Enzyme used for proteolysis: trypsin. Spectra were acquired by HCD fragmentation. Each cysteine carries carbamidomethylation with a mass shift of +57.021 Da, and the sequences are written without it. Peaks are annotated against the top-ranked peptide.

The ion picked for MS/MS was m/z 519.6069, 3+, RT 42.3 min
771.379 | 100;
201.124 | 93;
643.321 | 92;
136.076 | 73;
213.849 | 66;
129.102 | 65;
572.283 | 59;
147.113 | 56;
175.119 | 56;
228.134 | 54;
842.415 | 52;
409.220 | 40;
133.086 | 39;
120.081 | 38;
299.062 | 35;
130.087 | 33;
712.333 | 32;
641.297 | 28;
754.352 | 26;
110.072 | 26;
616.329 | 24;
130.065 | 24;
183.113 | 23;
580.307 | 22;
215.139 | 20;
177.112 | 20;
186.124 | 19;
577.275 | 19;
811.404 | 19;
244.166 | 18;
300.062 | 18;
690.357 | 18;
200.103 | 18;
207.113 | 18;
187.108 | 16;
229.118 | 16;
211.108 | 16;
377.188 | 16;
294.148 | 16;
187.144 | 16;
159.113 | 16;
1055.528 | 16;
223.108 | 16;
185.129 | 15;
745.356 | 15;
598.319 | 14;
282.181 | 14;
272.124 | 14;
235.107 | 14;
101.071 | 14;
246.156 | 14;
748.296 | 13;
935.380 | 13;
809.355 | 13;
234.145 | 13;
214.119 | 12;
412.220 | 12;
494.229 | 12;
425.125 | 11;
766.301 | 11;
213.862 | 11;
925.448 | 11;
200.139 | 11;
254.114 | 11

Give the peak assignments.
175.119 [y1]; 246.156 [y2]; 409.220 [y3]; 572.283 [y4]; 643.321 [y5]; 771.379 [y6]; 842.415 [y7]; 1055.528 [y9]; 187.108 [b2]; 616.329 [b6]; 754.352 [y6-NH3]; 598.319 [b6-H2O]; 159.113 [a2]; 101.071 [Q immonium]; 136.076 [Y immonium]

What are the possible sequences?
VSTTLNVAQAYYAR [99%]

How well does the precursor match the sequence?
The calculated value is m/z 519.6071, and the resulting error is -0.4 ppm.

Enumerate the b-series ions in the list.
b2 and b6.

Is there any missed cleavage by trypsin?
None.